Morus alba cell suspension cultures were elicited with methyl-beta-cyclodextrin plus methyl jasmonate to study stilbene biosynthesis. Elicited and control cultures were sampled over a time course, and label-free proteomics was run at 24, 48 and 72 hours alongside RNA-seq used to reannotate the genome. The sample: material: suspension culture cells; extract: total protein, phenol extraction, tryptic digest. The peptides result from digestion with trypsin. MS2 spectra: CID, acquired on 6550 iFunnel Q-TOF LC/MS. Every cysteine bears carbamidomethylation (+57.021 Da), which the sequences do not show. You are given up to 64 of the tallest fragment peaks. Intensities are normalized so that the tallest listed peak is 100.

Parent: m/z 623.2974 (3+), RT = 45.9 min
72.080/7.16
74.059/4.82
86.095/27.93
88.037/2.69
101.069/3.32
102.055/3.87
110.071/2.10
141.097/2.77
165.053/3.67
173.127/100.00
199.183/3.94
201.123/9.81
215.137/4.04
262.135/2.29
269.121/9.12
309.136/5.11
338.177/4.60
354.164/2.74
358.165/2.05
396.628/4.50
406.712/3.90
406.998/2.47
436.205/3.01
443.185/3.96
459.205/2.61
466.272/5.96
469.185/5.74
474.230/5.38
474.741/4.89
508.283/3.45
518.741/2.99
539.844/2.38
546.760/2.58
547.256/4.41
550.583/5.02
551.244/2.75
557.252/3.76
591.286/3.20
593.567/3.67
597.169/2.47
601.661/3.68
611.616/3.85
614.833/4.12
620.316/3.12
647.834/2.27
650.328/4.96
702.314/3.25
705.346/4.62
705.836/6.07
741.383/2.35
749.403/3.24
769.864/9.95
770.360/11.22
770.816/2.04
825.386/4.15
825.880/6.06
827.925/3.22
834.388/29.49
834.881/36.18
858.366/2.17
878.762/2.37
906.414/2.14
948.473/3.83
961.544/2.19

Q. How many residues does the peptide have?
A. 16 residues in total.

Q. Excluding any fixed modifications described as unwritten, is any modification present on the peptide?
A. None.

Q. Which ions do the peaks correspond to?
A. 74.059 y1^2+, 86.095 imm. L/I, 102.055 imm. E, 110.071 imm. H, 173.127 a2, 201.123 b2, 459.205 b4, 466.272 y3, 474.230 y8^2+, 546.760 y9-H2O^2+, 547.256 y9-NH3^2+, 591.286 y10^2+, 620.316 y5-H2O, 647.834 y11^2+, 705.346 y12^2+, 769.864 y13^2+, 770.360 y13^2+ isotope, 825.386 y14-H2O^2+, 825.880 y14-NH3^2+, 834.388 y14^2+

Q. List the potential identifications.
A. SIEEDIAYHATGDYRK 99%